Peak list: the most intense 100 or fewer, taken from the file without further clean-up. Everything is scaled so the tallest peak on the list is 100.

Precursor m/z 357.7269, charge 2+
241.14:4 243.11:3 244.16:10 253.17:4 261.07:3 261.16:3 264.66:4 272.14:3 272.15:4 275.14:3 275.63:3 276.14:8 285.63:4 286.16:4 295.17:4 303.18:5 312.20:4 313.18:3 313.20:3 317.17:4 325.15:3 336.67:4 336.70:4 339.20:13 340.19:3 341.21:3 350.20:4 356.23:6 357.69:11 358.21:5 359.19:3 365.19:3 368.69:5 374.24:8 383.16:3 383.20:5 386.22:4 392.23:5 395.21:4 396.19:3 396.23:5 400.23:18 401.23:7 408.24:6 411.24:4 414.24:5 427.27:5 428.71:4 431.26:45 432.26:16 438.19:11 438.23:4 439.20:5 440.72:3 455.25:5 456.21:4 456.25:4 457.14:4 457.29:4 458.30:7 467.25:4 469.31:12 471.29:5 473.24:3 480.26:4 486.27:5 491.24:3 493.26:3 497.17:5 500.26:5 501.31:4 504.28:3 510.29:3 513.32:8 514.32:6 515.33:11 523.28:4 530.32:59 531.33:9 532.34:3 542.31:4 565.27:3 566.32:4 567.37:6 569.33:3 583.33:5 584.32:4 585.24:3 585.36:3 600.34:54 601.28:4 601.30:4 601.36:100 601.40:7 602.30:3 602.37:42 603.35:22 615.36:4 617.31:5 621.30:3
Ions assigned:
341.21	b4
374.24	y3
414.24	y4-NH3
427.27	a5
431.26	y4
432.26	y4 isotope
438.23	b5-NH3
455.25	b5
530.32	y5
601.36	y6
602.37	y6 isotope
Possible peptides:
1. IAVGNLK	90%
Modifications: none | Precursor mass error: -6.0 ppm | Intensity explained: 37%

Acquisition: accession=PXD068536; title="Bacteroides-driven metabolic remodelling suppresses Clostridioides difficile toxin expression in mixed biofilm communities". The sample is from Phocaeicola dorei CL02T00C15. Sample conditions: strain: CL02T00C15; medium: SAB+ broth. The digesting enzyme was trypsin. The data come from timsTOF Pro.